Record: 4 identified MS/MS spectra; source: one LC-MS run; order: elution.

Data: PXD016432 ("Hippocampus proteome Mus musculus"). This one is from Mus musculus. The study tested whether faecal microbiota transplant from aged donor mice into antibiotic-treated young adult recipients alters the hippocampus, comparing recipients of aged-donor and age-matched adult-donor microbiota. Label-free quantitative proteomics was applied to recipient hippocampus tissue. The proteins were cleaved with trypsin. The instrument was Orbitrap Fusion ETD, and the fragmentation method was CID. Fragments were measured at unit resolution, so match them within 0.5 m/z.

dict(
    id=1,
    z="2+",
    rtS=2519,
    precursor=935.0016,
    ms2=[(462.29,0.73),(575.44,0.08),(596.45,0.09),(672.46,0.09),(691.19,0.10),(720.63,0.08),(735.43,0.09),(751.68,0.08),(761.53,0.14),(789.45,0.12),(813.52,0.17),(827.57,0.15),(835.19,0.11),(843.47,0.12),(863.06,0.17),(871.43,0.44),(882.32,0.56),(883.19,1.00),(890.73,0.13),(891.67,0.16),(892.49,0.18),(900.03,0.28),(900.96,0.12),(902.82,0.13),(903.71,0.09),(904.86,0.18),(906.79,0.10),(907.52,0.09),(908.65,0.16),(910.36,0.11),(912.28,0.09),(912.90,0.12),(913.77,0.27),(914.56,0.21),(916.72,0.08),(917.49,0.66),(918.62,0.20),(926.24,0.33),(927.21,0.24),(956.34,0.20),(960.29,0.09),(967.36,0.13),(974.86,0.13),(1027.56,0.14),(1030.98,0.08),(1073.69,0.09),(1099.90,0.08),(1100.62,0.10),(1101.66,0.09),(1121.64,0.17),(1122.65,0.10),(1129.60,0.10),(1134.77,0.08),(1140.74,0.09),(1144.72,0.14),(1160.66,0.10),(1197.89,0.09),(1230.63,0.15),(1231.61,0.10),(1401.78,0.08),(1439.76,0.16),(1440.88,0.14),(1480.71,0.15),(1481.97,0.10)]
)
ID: LKTSPIEGLSGNPADLEK
Estimated probability: 90%
Other candidates: none found
Modified residues: none; Cleavages seen: 6 of 17; Species: Mus musculus
Fragment annotation:
precursor-H2O^2	926.24
y14	1439.76
b15	1480.71
y14+i	1440.88
y8	843.47
y11	1100.62
y6	672.46
y11+i	1101.66
y5	575.44
y14^2	720.63

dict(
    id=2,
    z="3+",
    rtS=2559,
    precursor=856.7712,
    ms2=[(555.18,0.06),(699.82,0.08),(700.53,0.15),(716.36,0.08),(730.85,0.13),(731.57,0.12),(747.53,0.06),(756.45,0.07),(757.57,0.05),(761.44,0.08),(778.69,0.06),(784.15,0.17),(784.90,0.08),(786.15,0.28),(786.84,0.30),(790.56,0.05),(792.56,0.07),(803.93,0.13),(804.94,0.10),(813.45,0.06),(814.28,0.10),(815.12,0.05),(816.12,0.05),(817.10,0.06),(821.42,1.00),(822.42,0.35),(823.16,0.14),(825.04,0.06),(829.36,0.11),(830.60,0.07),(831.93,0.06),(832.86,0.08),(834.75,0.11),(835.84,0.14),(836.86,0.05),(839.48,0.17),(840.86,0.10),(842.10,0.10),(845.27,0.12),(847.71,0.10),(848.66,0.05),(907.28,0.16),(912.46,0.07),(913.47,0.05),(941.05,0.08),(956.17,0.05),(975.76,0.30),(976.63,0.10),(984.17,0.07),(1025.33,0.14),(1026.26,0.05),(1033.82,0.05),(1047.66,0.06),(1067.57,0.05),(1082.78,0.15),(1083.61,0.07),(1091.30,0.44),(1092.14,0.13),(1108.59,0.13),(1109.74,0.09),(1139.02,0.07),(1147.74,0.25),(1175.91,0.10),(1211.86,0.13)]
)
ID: AFWDVHRPVPGC[Carbamidomethyl]VNTTEVDIKK
Estimated probability: 99%
Other candidates: none found
Modified residues: carbamidomethylation on C12; Cleavages seen: 13 of 21; Species: Mus musculus
Fragment annotation:
b19^2	1091.30
y17^2	975.76
b20^2	1147.74
y16^2	907.28
y19^2	1082.78
y18^2	1025.33
y13^2	730.85
b21^2	1211.86
b9	1108.59
y6	731.57
y15^2	829.36
y20^2	1175.91
b9+i	1109.74
b13^2	761.44
b17^2	984.17
b6	756.45
b7	912.46
y9	1047.66
b7+i	913.47

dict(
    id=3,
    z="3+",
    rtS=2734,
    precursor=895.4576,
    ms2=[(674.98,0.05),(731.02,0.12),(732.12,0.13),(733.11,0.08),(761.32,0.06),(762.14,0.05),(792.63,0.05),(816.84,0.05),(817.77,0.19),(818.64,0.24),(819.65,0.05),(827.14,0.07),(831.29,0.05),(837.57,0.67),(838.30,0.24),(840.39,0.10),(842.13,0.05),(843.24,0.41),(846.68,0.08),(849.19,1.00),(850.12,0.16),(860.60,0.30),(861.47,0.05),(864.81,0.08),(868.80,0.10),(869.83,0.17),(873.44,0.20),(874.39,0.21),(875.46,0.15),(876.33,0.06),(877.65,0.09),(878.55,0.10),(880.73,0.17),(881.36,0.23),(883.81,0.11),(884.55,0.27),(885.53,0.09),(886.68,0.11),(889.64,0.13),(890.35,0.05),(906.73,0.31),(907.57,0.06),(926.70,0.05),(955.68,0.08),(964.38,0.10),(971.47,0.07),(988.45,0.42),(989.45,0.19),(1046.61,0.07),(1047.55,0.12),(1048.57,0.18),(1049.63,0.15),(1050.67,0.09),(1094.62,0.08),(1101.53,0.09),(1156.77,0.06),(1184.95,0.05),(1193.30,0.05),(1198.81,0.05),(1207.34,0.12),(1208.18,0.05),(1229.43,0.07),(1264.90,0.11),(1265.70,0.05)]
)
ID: RAWNTEDDLPVYLARPGSAAQTPR
Estimated probability: 90%
Other candidates: none found
Modified residues: none; Cleavages seen: 11 of 23; Species: Mus musculus
Fragment annotation:
y16^2	849.19
b23^3	837.57
b8	988.45
y17^2	906.73
y9	884.55
b7	873.44
b8+i	989.45
precursor-H2O^3	889.64
b12^2	731.02
b22^2	1207.34
y23^2	1264.90
y18^2	964.38
y9+i	885.53
b9	1101.53
y11-NH3	1094.62
b8-NH3	971.47
y22^2	1229.43
b21^2	1156.77
y15^2	792.63

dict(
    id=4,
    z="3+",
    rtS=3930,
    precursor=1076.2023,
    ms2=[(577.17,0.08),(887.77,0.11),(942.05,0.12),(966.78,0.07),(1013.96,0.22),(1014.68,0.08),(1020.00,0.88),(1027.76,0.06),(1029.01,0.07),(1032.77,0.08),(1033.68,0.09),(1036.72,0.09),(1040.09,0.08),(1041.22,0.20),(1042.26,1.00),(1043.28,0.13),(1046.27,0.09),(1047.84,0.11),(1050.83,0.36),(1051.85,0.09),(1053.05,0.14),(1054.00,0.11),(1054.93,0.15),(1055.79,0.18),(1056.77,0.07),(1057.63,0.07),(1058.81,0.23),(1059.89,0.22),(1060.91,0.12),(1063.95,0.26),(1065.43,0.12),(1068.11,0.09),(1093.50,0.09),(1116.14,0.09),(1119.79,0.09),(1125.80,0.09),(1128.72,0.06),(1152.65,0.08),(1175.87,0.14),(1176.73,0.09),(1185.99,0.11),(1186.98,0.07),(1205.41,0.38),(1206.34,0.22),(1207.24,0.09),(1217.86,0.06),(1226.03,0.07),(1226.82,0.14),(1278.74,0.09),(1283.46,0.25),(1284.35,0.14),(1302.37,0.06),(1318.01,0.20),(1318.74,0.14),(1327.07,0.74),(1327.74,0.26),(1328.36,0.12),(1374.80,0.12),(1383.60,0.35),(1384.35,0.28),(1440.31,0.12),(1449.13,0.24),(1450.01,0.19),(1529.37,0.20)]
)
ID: AVC[Carbamidomethyl]MLSNTTAIAEAWARLDHKFDLMYAK
Estimated probability: 90%
Other candidates: none found
Modified residues: carbamidomethylation on C3; Cleavages seen: 9 of 27
Fragment annotation:
y26^3	1020.00
y23^2	1327.07
y24^2	1383.60
y22^2	1283.46
y25^2	1449.13
y20^2	1175.87
y9	1152.65
y9^2	577.17
b19-H2O^2	1029.01
y21^2	1226.03
b27^3	1027.76